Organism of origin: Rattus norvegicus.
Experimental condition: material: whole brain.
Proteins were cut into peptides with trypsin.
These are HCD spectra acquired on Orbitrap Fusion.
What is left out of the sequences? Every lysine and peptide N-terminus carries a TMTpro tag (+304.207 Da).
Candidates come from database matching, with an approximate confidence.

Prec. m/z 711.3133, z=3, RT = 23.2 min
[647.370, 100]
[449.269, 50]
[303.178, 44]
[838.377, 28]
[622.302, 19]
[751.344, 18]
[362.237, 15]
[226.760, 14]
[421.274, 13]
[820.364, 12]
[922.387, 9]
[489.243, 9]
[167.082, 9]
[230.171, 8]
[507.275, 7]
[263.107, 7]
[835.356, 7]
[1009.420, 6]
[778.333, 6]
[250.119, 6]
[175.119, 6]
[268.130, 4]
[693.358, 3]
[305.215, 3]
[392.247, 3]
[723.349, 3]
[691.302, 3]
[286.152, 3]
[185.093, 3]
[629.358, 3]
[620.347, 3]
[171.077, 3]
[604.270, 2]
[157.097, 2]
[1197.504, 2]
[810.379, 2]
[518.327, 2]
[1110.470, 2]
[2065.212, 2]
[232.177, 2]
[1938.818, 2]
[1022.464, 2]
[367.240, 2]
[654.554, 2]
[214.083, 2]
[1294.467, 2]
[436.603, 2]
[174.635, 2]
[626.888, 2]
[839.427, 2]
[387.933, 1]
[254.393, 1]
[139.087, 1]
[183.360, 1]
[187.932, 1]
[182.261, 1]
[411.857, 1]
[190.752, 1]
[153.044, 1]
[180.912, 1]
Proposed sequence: SDDESPSTSSGSSDADQR 99%
Mods: only the fixed ones | Elemental formula: C75[13C]7H131N23[15N]2O41 | Calculated mass: 2130.9110 Da | Explained intensity: 41% | Bond coverage: 16 of 17 | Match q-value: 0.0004 | Measured neutral mass: 2130.918 Da | Order not shown by the fragments: A15-D16
Assignments: y2 303.178, b5 838.377, b3 622.302, b4 751.344, b5-18 820.364, y9 922.387, y4 489.243, b2 507.275, y8 835.356, y10 1009.420, y7 778.333, y1 175.119, whole tag 305.215, b1 392.247, a4 723.349, y6 691.302, y2-17 286.152, y5 604.270, y12 1197.504, a5 810.379, y11 1110.470, b7 1022.464